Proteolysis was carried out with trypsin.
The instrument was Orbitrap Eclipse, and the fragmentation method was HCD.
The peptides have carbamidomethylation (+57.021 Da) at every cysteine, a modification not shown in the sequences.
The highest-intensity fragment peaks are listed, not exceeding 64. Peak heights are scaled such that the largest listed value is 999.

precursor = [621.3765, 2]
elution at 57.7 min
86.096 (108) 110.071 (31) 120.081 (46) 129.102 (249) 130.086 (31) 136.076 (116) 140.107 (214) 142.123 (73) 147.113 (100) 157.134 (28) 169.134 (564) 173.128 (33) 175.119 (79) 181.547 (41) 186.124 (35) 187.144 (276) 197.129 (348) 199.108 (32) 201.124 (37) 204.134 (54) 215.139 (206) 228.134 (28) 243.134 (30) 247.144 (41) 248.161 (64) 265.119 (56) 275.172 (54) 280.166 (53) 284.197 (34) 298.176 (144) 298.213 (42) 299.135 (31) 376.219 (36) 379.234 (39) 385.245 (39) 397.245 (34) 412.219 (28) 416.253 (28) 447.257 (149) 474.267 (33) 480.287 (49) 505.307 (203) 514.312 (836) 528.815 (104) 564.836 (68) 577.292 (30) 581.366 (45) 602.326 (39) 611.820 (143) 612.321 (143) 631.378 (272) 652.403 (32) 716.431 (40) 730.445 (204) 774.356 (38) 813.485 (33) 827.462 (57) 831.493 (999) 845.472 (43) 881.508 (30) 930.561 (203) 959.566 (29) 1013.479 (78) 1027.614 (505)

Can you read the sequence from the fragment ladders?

The precursor is at m/z 621.3765, its charge is 2+, and its neutral mass is 1240.738 Da.

y series, C-terminal residue first, counted from water plus a proton (19.018):
y1 147.113: +128.095 = K
y2 248.161: +101.048 = T
y3 376.219: +128.058 = Q
y4 447.257: +71.038 = A
y 631.378: +184.121 = maybe A + L/I; order not shown
y 730.445: +99.067 = V
y 831.493: +101.048 = T
y 930.561: +99.068 = V
y 1027.614: +97.053 = P
MH+ - last y ion: 214.13 = maybe L/I + T; order not shown

Together the steps give {214.13}PVTV{184.121}AQTK, with each open stretch written as its mass.

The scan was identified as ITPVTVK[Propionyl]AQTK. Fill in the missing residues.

IT weighs 214.132, for the gap of 214.13.
K[Propionyl] weighs 184.121, for the gap of 184.121.
The whole peptide comes to 1240.739 Da, against 1240.738 measured.

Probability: 90%
Peak annotations: y1 = 147.11; y2 = 248.16; y3 = 376.22; y4 = 447.26; y5 = 631.38; y6 = 730.45; y7 = 831.49; y7 2+ = 416.25; y8 = 930.56; y9 = 1027.61; y9 2+ = 514.31; y10 2+ = 564.84; b2 = 215.14; y1-H2O = 129.10; y1-NH3 = 130.09; y7-H2O = 813.49; y9-H2O 2+ = 505.31; b2-H2O = 197.13; a2 = 187.14; a3 = 284.20; VT-CO internal = 173.13; TP internal = 199.11; VT internal = 201.12; TPV-H2O internal = 280.17; TPV internal = 298.18; TVK[Propionyl] internal = 385.25; PVTV internal = 397.25; PVTVK[Propionyl] internal = 581.37; PVTVK[Propionyl]A internal = 652.40; L/I immonium = 86.10